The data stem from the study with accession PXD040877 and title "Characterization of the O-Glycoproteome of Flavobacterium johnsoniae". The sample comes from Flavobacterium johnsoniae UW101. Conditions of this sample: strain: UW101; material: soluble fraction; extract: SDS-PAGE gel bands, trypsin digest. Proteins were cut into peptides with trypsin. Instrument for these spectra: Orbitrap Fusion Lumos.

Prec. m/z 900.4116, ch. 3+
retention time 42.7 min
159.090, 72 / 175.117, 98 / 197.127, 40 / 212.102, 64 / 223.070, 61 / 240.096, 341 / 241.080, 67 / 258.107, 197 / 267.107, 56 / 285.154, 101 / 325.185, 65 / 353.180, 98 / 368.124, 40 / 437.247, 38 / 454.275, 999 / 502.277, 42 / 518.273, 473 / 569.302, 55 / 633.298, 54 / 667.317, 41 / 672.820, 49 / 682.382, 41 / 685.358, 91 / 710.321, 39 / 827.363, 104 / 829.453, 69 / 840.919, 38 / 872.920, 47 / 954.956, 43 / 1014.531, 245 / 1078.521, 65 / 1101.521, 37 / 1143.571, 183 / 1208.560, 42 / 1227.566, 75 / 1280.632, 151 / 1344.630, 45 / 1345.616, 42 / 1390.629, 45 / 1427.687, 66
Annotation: 175.117 (y1); 518.273 (y4); 633.298 (y5); 1078.521 (y9); 1344.630 (y11); 672.820 (y11++); 258.107 (b2); 454.275 (y4-CH4SO); 569.302 (y5-CH4SO); 682.382 (y6-CH4SO); 829.453 (y7-CH4SO); 1014.531 (y9-CH4SO); 1143.571 (y10-CH4SO); 1280.632 (y11-CH4SO); 240.096 (b2-H2O); 241.080 (b2-NH3); 353.180 (b3-H2O); 710.321 (b6-H2O); 285.154 (int LGN); 368.124 (int YGM[+15.9949]); 159.090 (immonium W)
Suggested sequence: EQLGNWYGM[+15.9949]LFHEGQFLDPVM[+15.9949]R
Estimated confidence: 90%
Competing matches: none close
Modifications: oxidation on M9 and oxidation on M21 | Precursor error: -6.6 ppm | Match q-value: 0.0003 | Organism: Flavobacterium johnsoniae | Observed mass: 2698.213 Da | Stretches of unproven order: E1-Q2, L3-F11, H12-E13, G14-L17, P19-M21